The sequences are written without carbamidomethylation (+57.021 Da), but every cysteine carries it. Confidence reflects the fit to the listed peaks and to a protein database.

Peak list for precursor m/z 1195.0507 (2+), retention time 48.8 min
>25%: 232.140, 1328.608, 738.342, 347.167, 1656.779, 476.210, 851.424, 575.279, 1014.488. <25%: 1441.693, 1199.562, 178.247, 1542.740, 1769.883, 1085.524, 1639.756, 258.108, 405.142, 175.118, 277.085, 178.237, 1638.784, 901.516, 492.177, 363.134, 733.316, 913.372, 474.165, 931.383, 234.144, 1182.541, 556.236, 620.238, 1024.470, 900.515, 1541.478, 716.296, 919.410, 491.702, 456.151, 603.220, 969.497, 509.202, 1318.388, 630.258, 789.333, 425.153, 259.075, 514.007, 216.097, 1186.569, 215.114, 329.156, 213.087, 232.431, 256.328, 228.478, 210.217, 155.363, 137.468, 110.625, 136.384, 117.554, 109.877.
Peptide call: GAEM(ox)SQLNTIENAYLYVEN(deam)GR
ID confidence: very high, 99%
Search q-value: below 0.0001 | Protein: Imidazolonepropionase (hutI, A0A2D3L8A2) | Precursor neutral mass: 2388.087 Da | Residues the ladder does not order: G1-E3
Fragment matches: {"175.118": "y1", "215.114": "y2-NH3", "216.097": "int. SQ", "232.140": "y2", "258.108": "b3", "259.075": "int. EM(ox)-H2O", "277.085": "int. EM(ox)", "329.156": "y3-H2O", "347.167": "y3", "363.134": "int. M(ox)SQ", "405.142": "b4", "474.165": "b5-H2O", "476.210": "y4", "492.177": "b5", "556.236": "b6-CH4SO", "575.279": "y5", "620.238": "b6", "716.296": "b7-NH3", "733.316": "b7", "738.342": "y6", "851.424": "y7", "931.383": "b9-NH3", "1014.488": "y8", "1085.524": "y9", "1182.541": "y10-NH3", "1199.562": "y10", "1328.608": "y11", "1441.693": "y12", "1542.740": "y13", "1638.784": "y14-H2O", "1639.756": "y14-NH3", "1656.779": "y14", "1769.883": "y15"}

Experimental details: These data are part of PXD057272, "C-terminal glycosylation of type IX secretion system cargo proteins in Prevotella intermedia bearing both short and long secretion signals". The sample under study is from Prevotella intermedia ATCC 25611 = DSM 20706. Sample conditions: strain: ATCC 25611; medium: brain-heart infusion and tryptic soy broth with hemin, vitamin K and cysteine; time: 24 h growth. Peptides were generated by digestion with trypsin. Mass spectrometer Orbitrap Fusion Lumos, fragmentation HCD.